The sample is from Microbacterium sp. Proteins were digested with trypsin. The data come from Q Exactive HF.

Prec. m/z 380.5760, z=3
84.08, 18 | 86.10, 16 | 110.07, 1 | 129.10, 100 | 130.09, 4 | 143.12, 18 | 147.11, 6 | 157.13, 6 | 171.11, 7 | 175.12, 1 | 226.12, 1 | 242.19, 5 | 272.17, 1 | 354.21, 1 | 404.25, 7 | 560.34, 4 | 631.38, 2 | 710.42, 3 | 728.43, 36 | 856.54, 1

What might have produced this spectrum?
  VALKPAGVGSLK (high)

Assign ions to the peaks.
y1-H2O (129.10) | y8 (728.43) | imm K-NH3 (84.08) | a2 (143.12) | imm L/I (86.10) | b2 (171.11) | y4 (404.25) | y1 (147.11) | y2-H2O (242.19) | y1-NH3 (130.09) | y6 (560.34) | y8-H2O (710.42) | y7 (631.38) | internal PAG (226.12) | internal KPAG (354.21)

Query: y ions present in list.
y1, y4, y6, y7 and y8.